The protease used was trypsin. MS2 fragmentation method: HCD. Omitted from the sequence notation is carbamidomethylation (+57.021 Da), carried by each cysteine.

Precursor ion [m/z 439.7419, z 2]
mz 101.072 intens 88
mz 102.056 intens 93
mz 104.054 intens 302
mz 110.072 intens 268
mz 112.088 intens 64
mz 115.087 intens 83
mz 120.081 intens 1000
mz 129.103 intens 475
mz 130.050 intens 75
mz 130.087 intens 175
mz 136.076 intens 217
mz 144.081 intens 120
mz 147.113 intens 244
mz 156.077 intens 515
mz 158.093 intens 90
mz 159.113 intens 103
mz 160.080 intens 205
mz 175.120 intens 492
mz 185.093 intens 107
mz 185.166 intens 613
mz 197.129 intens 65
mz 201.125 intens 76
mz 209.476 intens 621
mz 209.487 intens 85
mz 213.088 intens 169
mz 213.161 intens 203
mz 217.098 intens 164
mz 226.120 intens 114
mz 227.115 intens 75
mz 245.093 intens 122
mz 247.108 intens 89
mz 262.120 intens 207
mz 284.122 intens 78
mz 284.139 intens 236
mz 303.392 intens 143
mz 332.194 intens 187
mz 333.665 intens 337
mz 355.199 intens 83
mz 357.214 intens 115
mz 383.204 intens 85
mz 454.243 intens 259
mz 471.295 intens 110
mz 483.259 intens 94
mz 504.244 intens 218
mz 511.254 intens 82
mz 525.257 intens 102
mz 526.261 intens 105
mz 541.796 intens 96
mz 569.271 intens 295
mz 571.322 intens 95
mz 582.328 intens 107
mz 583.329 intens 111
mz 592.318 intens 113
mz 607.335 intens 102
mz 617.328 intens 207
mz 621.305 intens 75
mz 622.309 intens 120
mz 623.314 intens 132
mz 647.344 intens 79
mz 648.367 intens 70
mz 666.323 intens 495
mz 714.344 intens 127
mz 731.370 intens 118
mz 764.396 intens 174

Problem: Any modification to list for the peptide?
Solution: Modifications to report: none.

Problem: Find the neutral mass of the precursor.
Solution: 877.469 Da, i.e. (m/z − 1.00728) × 2.

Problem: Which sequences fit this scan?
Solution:
1. VLPDAVGAH | 0.99

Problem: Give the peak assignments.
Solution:
a2 185.166
y1 156.077
y7 666.323
y7^2 333.665
y6 569.271
imm. H 110.072
y5 454.243
y3 284.139
b2 213.161
y4 383.204
int PDAVGA 511.254
y2 227.115

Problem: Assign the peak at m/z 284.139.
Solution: You are looking at y3 at m/z 284.139, which corresponds to the last 3 residues (GAH), charge 1+.

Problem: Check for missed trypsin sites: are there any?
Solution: None were missed.

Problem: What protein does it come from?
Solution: Mitochondrial proton/calcium exchanger protein (Letm1, P91927), residues 467 to 475.